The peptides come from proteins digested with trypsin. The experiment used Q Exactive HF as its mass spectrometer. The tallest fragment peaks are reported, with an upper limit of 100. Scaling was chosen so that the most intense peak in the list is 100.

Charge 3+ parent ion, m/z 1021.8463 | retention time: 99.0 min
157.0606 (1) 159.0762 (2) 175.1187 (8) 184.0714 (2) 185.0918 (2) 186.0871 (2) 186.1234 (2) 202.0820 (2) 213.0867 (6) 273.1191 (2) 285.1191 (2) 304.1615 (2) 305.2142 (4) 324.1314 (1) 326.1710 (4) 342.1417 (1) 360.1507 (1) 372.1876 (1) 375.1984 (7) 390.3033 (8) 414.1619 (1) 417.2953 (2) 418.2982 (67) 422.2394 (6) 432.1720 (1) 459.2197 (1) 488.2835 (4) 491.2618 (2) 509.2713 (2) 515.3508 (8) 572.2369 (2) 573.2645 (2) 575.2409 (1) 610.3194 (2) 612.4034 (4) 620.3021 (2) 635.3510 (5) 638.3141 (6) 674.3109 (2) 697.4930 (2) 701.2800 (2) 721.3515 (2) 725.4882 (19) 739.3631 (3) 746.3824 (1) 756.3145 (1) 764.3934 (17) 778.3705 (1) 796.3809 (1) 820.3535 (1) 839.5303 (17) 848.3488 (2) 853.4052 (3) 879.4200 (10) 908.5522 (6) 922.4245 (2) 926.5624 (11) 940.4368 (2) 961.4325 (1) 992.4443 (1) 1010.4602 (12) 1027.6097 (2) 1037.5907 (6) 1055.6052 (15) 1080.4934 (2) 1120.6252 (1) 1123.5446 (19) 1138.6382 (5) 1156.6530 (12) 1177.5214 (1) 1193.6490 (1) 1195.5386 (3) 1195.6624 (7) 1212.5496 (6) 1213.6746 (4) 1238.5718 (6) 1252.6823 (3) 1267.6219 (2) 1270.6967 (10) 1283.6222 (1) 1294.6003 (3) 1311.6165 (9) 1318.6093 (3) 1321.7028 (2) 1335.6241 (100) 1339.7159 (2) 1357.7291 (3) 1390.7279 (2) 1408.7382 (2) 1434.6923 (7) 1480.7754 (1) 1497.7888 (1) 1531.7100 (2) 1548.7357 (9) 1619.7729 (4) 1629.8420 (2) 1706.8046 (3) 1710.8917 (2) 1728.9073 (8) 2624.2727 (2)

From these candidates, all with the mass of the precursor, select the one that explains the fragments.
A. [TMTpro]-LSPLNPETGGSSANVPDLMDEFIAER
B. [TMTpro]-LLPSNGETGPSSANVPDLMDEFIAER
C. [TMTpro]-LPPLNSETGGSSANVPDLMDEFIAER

The answer is [TMTpro]-LPPLNSETGGSSANVPDLMDEFIAER, option C.

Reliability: confident, 99%
Marked peaks:
1335.6241 → y11
418.2982 → b1
725.4882 → b4
1123.5446 → y9
764.3934 → y6
839.5303 → b5
1055.6052 → b7
1010.4602 → y8
1156.6530 → b8
926.5624 → b6
879.4200 → y7
1270.6967 → b10
1548.7357 → y13
515.3508 → b2
390.3033 → a1
175.1187 → y1
1728.9073 → b15
1434.6923 → y12
375.1984 → y3
1195.6624 → b9-H2O
908.5522 → b6-H2O
1037.5907 → b7-H2O
1238.5718 → y10
422.2394 → internal PPLN
638.3141 → internal PPLNSE
213.0867 → internal PD
1138.6382 → b8-H2O
635.3510 → y5
326.1710 → internal PDL
612.4034 → b3
305.2142 → intact tag
1213.6746 → b9
1619.7729 → y14
488.2835 → y4
1252.6823 → b10-H2O
1357.7291 → b11
1318.6093 → y11-NH3
1706.8046 → y15
509.2713 → internal PPLNS
304.1615 → y2
1339.7159 → b11-H2O
697.4930 → a4
572.2369 → internal PDLMD
202.0820 → internal NS
701.2800 → internal PDLMDE
159.0762 → internal TG
1629.8420 → b14
1710.8917 → b15-H2O
184.0714 → internal NS-H2O
273.1191 → internal SAN
186.0871 → internal AN
1027.6097 → a7
1531.7100 → y13-NH3
185.0918 → internal PD-CO
360.1507 → internal SSAN
372.1876 → internal SANV
1497.7888 → b13-H2O
746.3824 → y6-H2O
992.4443 → y8-H2O
432.1720 → internal NSET